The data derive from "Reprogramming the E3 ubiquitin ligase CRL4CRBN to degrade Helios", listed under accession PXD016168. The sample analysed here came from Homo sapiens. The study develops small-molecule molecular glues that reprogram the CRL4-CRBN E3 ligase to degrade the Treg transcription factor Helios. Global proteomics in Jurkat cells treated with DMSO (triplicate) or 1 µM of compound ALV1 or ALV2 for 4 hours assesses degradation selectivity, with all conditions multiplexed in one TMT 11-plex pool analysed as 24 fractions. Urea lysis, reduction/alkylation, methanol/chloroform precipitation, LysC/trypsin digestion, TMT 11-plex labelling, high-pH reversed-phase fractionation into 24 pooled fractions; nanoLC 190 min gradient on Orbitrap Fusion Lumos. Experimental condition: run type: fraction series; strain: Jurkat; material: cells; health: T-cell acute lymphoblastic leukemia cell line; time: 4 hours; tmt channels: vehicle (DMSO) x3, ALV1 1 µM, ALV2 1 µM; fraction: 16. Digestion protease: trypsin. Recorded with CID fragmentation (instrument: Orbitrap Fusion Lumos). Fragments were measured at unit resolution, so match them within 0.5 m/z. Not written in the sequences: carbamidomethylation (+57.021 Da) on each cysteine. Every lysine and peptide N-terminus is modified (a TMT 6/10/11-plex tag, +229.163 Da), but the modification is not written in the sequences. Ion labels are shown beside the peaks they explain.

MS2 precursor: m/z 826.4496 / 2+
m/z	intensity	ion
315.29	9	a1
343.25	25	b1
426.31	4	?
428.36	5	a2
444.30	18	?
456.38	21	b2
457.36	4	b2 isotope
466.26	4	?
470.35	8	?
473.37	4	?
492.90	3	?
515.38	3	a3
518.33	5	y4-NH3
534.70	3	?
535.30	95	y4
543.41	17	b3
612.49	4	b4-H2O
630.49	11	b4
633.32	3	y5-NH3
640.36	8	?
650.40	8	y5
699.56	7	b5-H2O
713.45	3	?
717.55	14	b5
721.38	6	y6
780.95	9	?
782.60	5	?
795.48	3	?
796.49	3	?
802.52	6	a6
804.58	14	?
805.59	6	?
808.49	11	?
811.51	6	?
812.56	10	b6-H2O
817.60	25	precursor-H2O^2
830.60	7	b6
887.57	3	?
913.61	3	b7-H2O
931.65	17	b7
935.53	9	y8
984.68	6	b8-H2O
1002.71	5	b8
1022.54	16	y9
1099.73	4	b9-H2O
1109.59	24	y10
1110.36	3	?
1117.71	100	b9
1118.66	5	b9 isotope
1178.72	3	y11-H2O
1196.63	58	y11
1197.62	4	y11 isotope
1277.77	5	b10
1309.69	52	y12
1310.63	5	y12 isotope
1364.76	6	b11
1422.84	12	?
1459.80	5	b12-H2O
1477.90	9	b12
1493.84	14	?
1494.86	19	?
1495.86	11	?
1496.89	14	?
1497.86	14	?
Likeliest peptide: LLSSSLTADCSLR
Reliability: 0.99
Modified residues: only the fixed ones; Elemental formula: C66[13C]4H123N18[15N]O24S; Precursor error: +2.0 ppm; Intensity explained: 75%; Backbone bonds with an ion: 12 of 12; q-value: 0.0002; Measured neutral mass: 1650.885 Da